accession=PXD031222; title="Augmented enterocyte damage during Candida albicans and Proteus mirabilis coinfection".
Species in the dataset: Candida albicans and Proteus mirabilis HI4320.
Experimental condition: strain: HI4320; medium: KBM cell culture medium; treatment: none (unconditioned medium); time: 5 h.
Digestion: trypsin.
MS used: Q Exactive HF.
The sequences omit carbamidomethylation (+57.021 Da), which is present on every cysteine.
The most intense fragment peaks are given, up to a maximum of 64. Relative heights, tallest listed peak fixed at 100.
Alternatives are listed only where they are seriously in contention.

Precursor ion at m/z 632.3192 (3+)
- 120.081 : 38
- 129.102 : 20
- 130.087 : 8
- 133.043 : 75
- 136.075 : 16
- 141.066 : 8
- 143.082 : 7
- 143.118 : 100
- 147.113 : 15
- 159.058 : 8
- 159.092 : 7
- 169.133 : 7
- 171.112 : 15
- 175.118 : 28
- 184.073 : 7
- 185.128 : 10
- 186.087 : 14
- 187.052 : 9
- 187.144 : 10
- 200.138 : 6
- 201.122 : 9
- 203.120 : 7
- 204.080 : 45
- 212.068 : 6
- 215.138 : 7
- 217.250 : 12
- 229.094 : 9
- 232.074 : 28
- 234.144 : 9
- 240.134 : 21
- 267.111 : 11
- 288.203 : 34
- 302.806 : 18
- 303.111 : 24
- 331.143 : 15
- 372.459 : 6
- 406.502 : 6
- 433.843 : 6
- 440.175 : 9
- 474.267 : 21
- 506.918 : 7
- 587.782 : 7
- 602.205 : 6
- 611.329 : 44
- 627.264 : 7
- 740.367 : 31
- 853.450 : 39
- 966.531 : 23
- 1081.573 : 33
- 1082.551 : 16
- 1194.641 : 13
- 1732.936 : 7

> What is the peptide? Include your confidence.
1) GICAANNLDILEHGELR 99%

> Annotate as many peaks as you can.
175.118 [y1], 288.203 [y2], 474.267 [y4], 611.329 [y5], 740.367 [y6], 853.450 [y7], 966.531 [y8], 1081.573 [y9], 1194.641 [y10], 171.112 [b2], 331.143 [b3], 143.118 [a2], 143.082 [int AA], 186.087 [int AN], 204.080 [int CA-CO], 229.094 [int NN], 232.074 [int CA], 303.111 [int CAA], 133.043 [Imm-C(cam)]

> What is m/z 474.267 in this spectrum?
m/z 474.267 corresponds to y4, i.e. the last 4 residues (GELR), charge 1+.

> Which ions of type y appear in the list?
y1, y2, y4, y5, y6, y7, y8, y9 and y10.